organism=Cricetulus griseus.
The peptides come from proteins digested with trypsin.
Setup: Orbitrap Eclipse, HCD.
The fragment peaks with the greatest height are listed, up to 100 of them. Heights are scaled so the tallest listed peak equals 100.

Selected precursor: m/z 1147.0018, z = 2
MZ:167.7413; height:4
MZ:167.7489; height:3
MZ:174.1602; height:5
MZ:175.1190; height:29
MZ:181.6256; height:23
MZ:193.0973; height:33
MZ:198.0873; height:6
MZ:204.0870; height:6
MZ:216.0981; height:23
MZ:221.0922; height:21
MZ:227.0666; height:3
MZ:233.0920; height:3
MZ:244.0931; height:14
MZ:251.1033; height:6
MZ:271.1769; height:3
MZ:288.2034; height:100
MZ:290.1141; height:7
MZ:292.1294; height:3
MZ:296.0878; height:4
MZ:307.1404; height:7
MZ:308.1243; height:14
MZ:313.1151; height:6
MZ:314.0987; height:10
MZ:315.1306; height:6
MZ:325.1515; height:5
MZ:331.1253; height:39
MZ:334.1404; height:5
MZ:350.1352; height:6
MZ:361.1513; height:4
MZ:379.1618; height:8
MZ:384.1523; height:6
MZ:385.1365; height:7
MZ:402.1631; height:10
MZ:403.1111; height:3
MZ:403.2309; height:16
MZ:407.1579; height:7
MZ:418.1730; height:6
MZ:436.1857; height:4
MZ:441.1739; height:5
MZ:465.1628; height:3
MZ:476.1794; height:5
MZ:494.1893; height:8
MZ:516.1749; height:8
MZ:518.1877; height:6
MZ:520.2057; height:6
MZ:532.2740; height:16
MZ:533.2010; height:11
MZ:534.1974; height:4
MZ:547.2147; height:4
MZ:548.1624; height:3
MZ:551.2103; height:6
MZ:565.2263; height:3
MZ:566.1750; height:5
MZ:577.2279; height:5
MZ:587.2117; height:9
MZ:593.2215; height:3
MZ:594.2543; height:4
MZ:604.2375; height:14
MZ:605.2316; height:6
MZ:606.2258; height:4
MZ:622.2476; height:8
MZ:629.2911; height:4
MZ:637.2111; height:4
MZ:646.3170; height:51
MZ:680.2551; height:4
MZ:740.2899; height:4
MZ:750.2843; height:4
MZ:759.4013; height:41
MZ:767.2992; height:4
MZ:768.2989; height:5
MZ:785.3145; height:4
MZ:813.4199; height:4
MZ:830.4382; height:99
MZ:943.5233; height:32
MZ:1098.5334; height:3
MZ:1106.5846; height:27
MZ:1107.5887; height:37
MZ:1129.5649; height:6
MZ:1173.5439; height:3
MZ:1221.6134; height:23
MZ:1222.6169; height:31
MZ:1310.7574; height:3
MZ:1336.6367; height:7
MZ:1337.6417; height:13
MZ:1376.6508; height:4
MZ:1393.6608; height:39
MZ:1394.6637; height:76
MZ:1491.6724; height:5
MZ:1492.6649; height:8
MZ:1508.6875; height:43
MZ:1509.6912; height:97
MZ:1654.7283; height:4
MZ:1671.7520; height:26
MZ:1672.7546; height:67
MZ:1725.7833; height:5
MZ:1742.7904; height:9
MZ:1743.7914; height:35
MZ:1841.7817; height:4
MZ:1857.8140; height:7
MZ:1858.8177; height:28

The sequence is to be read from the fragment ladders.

At charge 2+, a precursor m/z of 1147.0018 gives a neutral mass of 2291.989 Da.

y series, reading in from the C-terminus, initial value water plus a proton (19.018):
y1 175.1190: +156.1012 = R
y2 288.2034: +113.0844 = L/I
y3 403.2309: +115.0275 = D
y4 532.2740: +129.0431 = E
y5 646.3170: +114.0430 = N
y6 759.4013: +113.0843 = L/I
y7 830.4382: +71.0369 = A
y8 943.5233: +113.0851 = L/I
y9 1106.5846: +163.0613 = Y
y10 1221.6134: +115.0288 = D
y11 1336.6367: +115.0233 = D
y12 1393.6608: +57.0241 = G
y13 1508.6875: +115.0267 = D
y14 1671.7520: +163.0645 = Y
y15 1742.7904: +71.0384 = A
y16 1857.8140: +115.0236 = D
From the last y ion up to MH+: 435.18 = an unassigned stretch

Starting from a proton (1.007), the b series reads from the N-terminus:
b2 221.0922: +220.0849 = a gap, perhaps G + Y
b3 308.1243: +87.0321 = S
b4 436.1857: +128.0614 = Q
b5 551.2103: +115.0246 = D
b6 622.2476: +71.0373 = A
b7 785.3145: +163.0669 = Y

Sequence with mass gaps: <220.0849>SQDAYDGDDYLALNEDLR. Mass does not tell L from I, so L stands for either.

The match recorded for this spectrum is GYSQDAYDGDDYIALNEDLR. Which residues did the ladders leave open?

Gap 220.0849 -> GY (220.085)
The peptide's calculated mass is 2291.982 Da.

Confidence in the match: very strong
Fragment annotation: 175.1190 -> y1; 193.0973 -> a2; 198.0873 -> int(SQ-H2O); 216.0981 -> int(SQ); 221.0922 -> b2; 233.0920 -> int(YS-H2O); 244.0931 -> int(QD); 251.1033 -> int(YS); 271.1769 -> y2-NH3; 288.2034 -> y2; 290.1141 -> b3-H2O; 308.1243 -> b3; 313.1151 -> int(SQD-H2O); 315.1306 -> int(QDA); 331.1253 -> int(SQD); 350.1352 -> int(DAY); 361.1513 -> int(YSQ-H2O); 379.1618 -> int(YSQ); 402.1631 -> int(SQDA); 403.1111 -> int(DGDD); 403.2309 -> y3; 407.1579 -> int(AYDG); 418.1730 -> b4-H2O; 436.1857 -> b4; 465.1628 -> int(DAYD); 494.1893 -> int(YSQD); 532.2740 -> y4; 533.2010 -> b5-H2O; 551.2103 -> b5; 594.2543 -> a6; 604.2375 -> b6-H2O; 622.2476 -> b6; 629.2911 -> y5-NH3; 646.3170 -> y5; 759.4013 -> y6; 767.2992 -> b7-H2O; 785.3145 -> b7; 830.4382 -> y7; 943.5233 -> y8; 1106.5846 -> y9; 1221.6134 -> y10; 1222.6169 -> y10 isotope; 1336.6367 -> y11; 1393.6608 -> y12; 1491.6724 -> y13-NH3; 1492.6649 -> y13-NH3 isotope; 1508.6875 -> y13; 1654.7283 -> y14-NH3; 1671.7520 -> y14; 1742.7904 -> y15; 1857.8140 -> y16